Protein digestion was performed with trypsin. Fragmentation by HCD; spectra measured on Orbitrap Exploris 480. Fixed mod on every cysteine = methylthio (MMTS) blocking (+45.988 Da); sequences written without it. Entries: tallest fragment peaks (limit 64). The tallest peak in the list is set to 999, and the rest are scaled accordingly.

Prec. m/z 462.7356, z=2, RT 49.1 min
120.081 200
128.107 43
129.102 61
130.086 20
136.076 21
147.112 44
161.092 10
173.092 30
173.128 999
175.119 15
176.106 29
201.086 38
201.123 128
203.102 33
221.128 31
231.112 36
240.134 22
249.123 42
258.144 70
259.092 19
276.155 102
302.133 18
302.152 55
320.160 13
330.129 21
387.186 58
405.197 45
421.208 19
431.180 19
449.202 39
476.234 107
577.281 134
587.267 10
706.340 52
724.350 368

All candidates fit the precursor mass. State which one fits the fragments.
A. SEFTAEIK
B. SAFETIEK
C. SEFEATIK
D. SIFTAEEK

Candidate D: SIFTAEEK. b and y ions that find a matching peak: 1 for A, 2 for B, 1 for C and 7 for D.

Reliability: firm, 99%
Peak identities: 120.081 (F immonium); 129.102 (y1-18); 130.086 (y1-17); 147.112 (y1); 173.092 (int(TA)); 173.128 (a2); 201.086 (int(AE)); 201.123 (b2); 221.128 (int(FT-28)); 231.112 (int(FT-18)); 249.123 (int(FT)); 258.144 (y2-18); 259.092 (int(EE)); 276.155 (y2); 302.133 (int(TAE)); 302.152 (int(FTA-18)); 320.160 (int(FTA)); 330.129 (int(AEE)); 387.186 (y3-18); 405.197 (y3); 431.180 (int(TAEE)); 449.202 (int(FTAE)); 476.234 (y4); 577.281 (y5); 706.340 (y6-18); 724.350 (y6)